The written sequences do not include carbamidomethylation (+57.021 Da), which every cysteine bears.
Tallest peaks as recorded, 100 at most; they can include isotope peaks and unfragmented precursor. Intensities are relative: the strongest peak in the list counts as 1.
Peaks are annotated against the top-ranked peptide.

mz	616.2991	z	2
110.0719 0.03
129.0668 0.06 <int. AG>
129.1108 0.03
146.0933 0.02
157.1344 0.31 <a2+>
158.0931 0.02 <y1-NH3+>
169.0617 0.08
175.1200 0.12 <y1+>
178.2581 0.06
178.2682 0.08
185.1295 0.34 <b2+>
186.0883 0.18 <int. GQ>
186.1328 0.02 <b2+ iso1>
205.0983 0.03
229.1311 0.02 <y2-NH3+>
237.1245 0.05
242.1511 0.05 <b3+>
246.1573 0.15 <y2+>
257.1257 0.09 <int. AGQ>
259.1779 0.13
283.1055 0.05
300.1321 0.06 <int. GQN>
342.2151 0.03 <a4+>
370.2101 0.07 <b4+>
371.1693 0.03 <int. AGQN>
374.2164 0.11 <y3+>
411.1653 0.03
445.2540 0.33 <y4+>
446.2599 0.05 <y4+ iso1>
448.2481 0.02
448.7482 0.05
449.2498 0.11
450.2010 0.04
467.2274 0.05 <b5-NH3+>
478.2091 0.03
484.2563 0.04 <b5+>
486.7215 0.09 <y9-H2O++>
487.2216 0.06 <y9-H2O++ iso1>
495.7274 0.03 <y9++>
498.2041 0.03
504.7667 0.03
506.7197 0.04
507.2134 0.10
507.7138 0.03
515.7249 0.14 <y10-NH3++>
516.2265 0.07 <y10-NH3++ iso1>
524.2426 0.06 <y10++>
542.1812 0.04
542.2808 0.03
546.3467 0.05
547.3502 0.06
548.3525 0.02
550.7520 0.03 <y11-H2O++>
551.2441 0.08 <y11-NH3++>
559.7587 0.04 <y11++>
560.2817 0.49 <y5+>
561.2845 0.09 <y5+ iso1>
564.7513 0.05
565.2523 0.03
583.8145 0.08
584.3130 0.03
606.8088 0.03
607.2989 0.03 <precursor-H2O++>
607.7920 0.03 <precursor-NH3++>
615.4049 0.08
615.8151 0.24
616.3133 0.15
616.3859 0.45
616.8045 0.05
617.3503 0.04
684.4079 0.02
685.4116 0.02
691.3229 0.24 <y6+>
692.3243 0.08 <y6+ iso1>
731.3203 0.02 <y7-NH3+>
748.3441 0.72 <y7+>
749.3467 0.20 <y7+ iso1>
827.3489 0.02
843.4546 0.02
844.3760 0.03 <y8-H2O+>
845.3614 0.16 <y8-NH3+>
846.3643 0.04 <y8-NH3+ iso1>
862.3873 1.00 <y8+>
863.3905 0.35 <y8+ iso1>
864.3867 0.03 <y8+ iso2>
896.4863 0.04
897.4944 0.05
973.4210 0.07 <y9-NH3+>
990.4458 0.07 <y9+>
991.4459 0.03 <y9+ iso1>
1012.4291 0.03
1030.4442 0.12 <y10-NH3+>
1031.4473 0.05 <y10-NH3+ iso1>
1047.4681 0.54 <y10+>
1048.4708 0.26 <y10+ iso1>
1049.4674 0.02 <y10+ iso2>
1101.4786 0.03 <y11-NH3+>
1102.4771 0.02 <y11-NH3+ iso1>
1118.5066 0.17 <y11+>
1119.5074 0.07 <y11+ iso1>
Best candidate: LAGQNGMDAQAR
Confidence in the match: 0.99
Alternatives: none found
Modified residues: none
Formula: C48H82N18O18S
Monoisotopic mass: 1230.5775 Da
Share of listed intensity explained: 74%
Bond coverage: 11 of 11

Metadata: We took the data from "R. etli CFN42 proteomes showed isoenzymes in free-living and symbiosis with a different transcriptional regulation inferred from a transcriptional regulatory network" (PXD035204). Organism of origin: Rhizobium etli CFN 42. Sample details: strain: CFN42; material: bacteroids from root nodules; setting: symbiosis with Phaseolus vulgaris; time: 18 days post-inoculation. The enzyme used for digestion was trypsin. The peptide ions were fragmented by HCD; the mass spectrometer was LTQ.